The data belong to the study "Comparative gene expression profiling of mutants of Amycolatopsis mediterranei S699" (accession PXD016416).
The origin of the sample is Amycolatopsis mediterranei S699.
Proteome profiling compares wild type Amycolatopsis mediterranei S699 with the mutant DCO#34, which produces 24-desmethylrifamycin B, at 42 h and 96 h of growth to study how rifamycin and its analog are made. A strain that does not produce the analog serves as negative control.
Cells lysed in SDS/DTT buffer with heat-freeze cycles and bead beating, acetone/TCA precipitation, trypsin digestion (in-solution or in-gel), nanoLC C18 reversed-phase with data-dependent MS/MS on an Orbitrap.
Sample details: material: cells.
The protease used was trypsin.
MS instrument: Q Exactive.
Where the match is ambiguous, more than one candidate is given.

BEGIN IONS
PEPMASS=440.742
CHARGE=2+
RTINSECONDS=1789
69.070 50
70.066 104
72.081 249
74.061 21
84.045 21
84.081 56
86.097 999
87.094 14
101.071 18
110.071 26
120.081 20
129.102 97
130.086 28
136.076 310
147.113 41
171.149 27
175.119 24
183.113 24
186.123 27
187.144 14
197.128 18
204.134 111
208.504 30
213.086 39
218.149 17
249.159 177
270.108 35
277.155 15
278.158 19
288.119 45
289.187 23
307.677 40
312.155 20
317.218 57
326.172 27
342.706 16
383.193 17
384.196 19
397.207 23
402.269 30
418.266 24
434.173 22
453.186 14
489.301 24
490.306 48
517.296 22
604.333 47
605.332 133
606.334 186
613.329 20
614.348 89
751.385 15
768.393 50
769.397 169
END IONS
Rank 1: IYDATLGK (confidence 99%)
PTMs: none
Elemental formula: C40H65N9O13
Monoisotopic mass: 879.4702 Da
Share of listed intensity explained: 56%
Cleavages seen: 7 of 7
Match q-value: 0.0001
Organism: Amycolatopsis mediterranei
Precursor neutral mass: 879.469 Da
Order not shown by the fragments: none
Fragment ions: 74.061 (T immonium) | 84.081 (K-NH3 immonium) | 86.097 (L/I immonium) | 129.102 (y1-H2O) | 130.086 (y1-NH3) | 136.076 (Y immonium) | 147.113 (y1) | 186.123 (y2-H2O) | 204.134 (y2) | 249.159 (a2) | 270.108 (int. DAT-H2O) | 277.155 (b2) | 288.119 (int. DAT) | 317.218 (y3) | 384.196 (y7²⁺) | 418.266 (y4) | 489.301 (y5) | 604.333 (y6)